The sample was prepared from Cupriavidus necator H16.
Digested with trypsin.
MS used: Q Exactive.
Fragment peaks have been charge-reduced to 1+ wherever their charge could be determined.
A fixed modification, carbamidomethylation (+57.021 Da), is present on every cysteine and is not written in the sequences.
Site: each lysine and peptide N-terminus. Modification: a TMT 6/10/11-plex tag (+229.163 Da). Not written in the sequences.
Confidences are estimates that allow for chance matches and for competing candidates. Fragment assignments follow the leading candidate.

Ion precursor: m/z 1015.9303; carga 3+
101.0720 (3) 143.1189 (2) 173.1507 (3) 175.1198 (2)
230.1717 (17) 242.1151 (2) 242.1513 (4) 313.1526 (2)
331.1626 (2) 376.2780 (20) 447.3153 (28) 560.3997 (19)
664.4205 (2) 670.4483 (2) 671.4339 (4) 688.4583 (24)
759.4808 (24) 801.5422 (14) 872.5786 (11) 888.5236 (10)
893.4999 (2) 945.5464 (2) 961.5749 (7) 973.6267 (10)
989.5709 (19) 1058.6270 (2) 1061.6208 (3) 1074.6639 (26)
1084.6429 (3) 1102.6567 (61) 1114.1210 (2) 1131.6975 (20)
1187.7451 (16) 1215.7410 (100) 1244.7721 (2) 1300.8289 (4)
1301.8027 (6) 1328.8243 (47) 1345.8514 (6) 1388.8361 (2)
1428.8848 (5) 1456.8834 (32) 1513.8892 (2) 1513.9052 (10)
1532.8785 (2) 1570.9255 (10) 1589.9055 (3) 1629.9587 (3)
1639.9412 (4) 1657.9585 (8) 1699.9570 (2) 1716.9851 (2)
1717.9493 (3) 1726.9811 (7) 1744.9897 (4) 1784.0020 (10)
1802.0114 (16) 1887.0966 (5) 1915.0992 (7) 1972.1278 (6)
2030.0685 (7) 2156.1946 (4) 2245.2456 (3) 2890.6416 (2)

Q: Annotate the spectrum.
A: y1 +K at 376.28; y2 +A at 447.32; y3 +I at 560.40; y4 +Q at 688.46; y5 +I at 801.54; y6 +A at 872.58; y7 +T at 973.63; y9 +GT at 1131.70; y10 +I at 1244.77; y11 +G at 1301.80; y12 +S at 1388.84; y14 +GS at 1532.88; y15 +G at 1589.91; b3 +GKD at 759.48; b4 +E at 888.52; b5 +T at 989.57; b6 +L at 1102.66; b7 +L at 1215.74; b8 +I at 1328.82; b9 +Q at 1456.88; b10 +G at 1513.91; b11 +G at 1570.93; b12 +S at 1657.96; b13 +S at 1744.99; b14 +G at 1802.01; b15 +I at 1915.10; b16 +G at 1972.13; b19 +TTA at 2245.25; y4-H2O at 670.45; y4-NH3 at 671.43; y16-H2O at 1699.96; b6-H2O at 1084.64; b12-H2O at 1639.94; b13-H2O at 1726.98; b14-H2O at 1784.00; b18-H2O at 2156.19; b19-H2O 2+ at 1114.12; a5 at 961.57; a6 at 1074.66; a7 at 1187.75; a8 at 1300.83; a9 at 1428.88; a12 at 1629.96; a13 at 1716.99; a15 at 1887.10; int. IQ at 242.15; int. GTTA at 331.16; immonium Q at 101.07; tag ion at 230.17

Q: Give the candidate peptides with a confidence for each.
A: GKDETLLIQGGSSGIGTTAIQIAK (0.99)